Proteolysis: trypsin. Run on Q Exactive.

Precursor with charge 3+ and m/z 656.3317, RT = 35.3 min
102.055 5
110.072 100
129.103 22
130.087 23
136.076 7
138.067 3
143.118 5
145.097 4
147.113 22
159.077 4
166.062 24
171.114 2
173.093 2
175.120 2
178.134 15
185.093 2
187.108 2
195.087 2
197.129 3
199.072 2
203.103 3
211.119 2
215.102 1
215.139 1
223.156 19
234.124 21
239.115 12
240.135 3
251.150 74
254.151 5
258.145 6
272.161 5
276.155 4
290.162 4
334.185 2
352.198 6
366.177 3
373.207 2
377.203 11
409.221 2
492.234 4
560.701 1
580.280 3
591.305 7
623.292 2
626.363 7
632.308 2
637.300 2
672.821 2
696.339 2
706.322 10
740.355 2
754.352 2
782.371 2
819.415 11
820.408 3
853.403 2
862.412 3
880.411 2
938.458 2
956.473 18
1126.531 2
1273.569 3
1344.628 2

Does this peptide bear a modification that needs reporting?
No.

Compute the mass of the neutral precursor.
With 1.00728 as the proton mass, (m/z − 1.00728) × 3 = 1965.973 Da.

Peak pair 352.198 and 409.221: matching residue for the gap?
For a gap of 57.023, the match is glycine (G), with residue mass 57.021.

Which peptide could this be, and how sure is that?
1. LHTGLTADTTHLDVDTEK [0.99]

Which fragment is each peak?
110.072 is Imm-H; 251.150 is b(2); 130.087 is y(1)-NH3; 147.113 is y(1); 129.103 is y(1)-H2O; 223.156 is a(2); 956.473 is y(8); 239.115 is int(HT); 377.203 is y(3); 819.415 is y(7); 706.322 is y(6); 591.305 is y(5); 258.145 is y(2)-H2O; 352.198 is b(3); 143.118 is int(GL-CO); 254.151 is int(TGL-H2O); 272.161 is int(TGL); 102.055 is Imm-E; 492.234 is y(4); 159.077 is int(TG); 276.155 is y(2); 145.097 is int(TA-CO); 366.177 is int(HLD); 203.103 is int(TT); 197.129 is int(LT-H2O); 1273.569 is y(11); 173.093 is int(TA); 171.114 is int(GL); 185.093 is int(TT-H2O); 938.458 is y(8)-H2O; 672.821 is y(12)^2; 187.108 is int(DV-CO); 409.221 is b(4); 211.119 is int(HT-CO); 1344.628 is y(12); 637.300 is y(11)^2; 334.185 is b(3)-H2O; 373.207 is int(TGLT); 215.102 is int(DV); 215.139 is int(LT)

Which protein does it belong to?
Electron transfer flavoprotein subunit alpha (HMPREF9195_00090, A0AA87NNY1, Treponema medium), residues 123 to 140.

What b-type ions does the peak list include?
b2, b3 and b4.

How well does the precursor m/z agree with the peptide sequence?
Taking 656.3287 as the calculated m/z, the error equals +4.5 ppm.

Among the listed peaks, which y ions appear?
y1, y2, y3, y4, y5, y6, y7, y8, y11 and y12.